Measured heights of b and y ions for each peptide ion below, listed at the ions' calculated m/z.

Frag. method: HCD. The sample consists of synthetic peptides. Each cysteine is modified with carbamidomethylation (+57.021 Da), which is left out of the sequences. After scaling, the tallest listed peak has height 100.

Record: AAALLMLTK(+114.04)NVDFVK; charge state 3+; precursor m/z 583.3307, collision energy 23
143.081 <25> "b2"
147.113 <6> "y1"
214.119 <18> "b3"
246.181 <2> "y2"
327.203 <11> "b4"
393.250 <3> "y3"
440.287 <7> "b5"
482.267 <6> "y7^2"
508.277 <6> "y4"
532.790 <11> "y8^2"
571.327 <6> "b6"
589.332 <15> "y9^2"
607.345 <3> "y5"
654.853 <33> "y10^2"
684.411 <3> "b7"
711.395 <56> "y11^2"
721.388 <11> "y6"
767.937 <34> "y12^2"
785.459 <2> "b8"
801.440 <1> "b14^2"
803.455 <100> "y13^2"
838.974 <13> "y14^2"
963.526 <4> "y7"
1064.573 <5> "y8"
1177.658 <3> "y9"
1308.698 <1> "y10"

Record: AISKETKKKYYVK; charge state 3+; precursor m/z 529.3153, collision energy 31
147.113 <7> "y1"
185.128 <7> "b2"
246.181 <2> "y2"
414.753 <2> "y6^2"
443.771 <2> "b8^2"
507.819 <1> "b9^2"
529.324 <100> "y8^2"
572.308 <3> "y4"
593.845 <4> "y9^2"
657.893 <6> "y10^2"
670.882 <2> "b11^2"
700.403 <4> "y5"
701.409 <73> "y11^2"
720.417 <11> "b12^2"
757.951 <3> "y12^2"
758.441 <5> "b7"
828.498 <3> "y6"
1186.683 <1> "y9"

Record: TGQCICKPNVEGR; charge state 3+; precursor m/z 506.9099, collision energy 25
159.076 <12> "b2"
232.140 <5> "y2"
287.135 <13> "b3"
336.177 <8> "y6^2"
361.183 <4> "y3"
400.225 <13> "y7^2"
447.166 <7> "b4"
460.251 <3> "y4"
480.240 <46> "y8^2"
536.782 <36> "y9^2"
560.250 <3> "b5"
574.294 <3> "y5"
616.797 <100> "y10^2"
671.347 <20> "y6"
672.805 <8> "b12^2"
680.827 <14> "y11^2"
709.337 <18> "y12^2"
720.280 <2> "b6"
799.442 <2> "y7"
959.473 <2> "y8"

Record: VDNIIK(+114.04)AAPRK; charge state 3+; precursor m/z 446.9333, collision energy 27
215.103 <17> "b2"
329.146 <11> "b3"
392.743 <18> "y6^2"
400.267 <24> "y3"
442.230 <6> "b4"
449.285 <40> "y7^2"
471.304 <16> "y4"
505.827 <18> "y8^2"
542.341 <34> "y5"
555.314 <4> "b5"
562.849 <53> "y9^2"
620.362 <100> "y10^2"
784.479 <23> "y6"
897.563 <16> "y7"
1010.647 <1> "y8"

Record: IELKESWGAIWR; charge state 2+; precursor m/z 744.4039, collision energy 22
175.119 <16> "y1"
243.134 <36> "b2"
356.218 <17> "b3"
361.198 <11> "y2"
474.282 <10> "y3"
484.313 <9> "b4"
545.319 <4> "y4"
566.799 <32> "y9^2"
602.341 <23> "y5"
613.356 <25> "b5"
623.341 <100> "y10^2"
687.862 <14> "y11^2"
700.388 <10> "b6"
788.420 <22> "y6"
875.452 <43> "y7"
886.467 <9> "b7"
943.488 <3> "b8"
1004.495 <65> "y8"
1014.525 <3> "b9"
1127.609 <5> "b10"
1132.590 <16> "y9"
1245.674 <8> "y10"
1313.689 <4> "b11"

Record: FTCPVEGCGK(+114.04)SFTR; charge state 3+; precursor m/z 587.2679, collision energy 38
175.119 <26> "y1"
249.123 <16> "b2"
276.167 <14> "y2"
376.706 <4> "y5^2"
405.217 <2> "y6^2"
409.154 <6> "b3"
423.235 <21> "y3"
485.232 <7> "y7^2"
506.207 <3> "b4"
510.267 <88> "y4"
513.743 <4> "y8^2"
578.264 <5> "y9^2"
627.798 <4> "y10^2"
676.325 <22> "y11^2"
752.405 <20> "y5"
756.340 <2> "y12^2"
809.426 <47> "y6"
969.457 <26> "y7"
1026.479 <85> "y8"
1155.521 <100> "y9"
1254.590 <30> "y10"
1351.642 <14> "y11"

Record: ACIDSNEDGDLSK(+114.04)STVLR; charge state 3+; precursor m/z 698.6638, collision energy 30
175.119 <15> "y1"
232.075 <100> "b2"
288.203 <17> "y2"
345.159 <7> "b3"
387.271 <9> "y3"
409.248 <4> "y6^2"
452.764 <7> "y7^2"
460.186 <4> "b4"
488.319 <15> "y4"
509.306 <6> "y8^2"
575.351 <51> "y5"
595.330 <6> "y10^2"
652.844 <6> "y11^2"
717.365 <9> "y12^2"
774.387 <14> "y13^2"
790.304 <2> "b7"
817.489 <21> "y6"
817.903 <25> "y14^2"
875.416 <53> "y15^2"
904.521 <48> "y7"
931.958 <34> "y16^2"
1017.605 <22> "y8"
1077.379 <3> "b10"
1132.632 <9> "y9"
1189.654 <24> "y10"
1304.680 <22> "y11"
1433.723 <6> "y12"

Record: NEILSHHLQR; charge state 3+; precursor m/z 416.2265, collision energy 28
175.119 <20> "y1"
244.093 <25> "b2"
277.164 <15> "y4^2"
303.178 <11> "y2"
345.693 <45> "y5^2"
357.177 <7> "b3"
389.209 <72> "y6^2"
416.209 <35> "b7^2"
445.751 <100> "y7^2"
502.293 <49> "y8^2"
553.320 <51> "y4"
566.815 <10> "y9^2"
690.379 <11> "y5"
777.411 <22> "y6"
890.495 <4> "y7"

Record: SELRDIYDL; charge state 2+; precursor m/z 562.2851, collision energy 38
132.102 <56> "y1"
217.082 <25> "b2"
247.129 <37> "y2"
301.151 <4> "b5^2"
330.166 <2> "b3"
486.267 <10> "b4"
601.294 <100> "b5"
714.378 <48> "b6"
794.404 <7> "y6"
877.441 <23> "b7"
907.488 <12> "y7"
992.468 <57> "b8"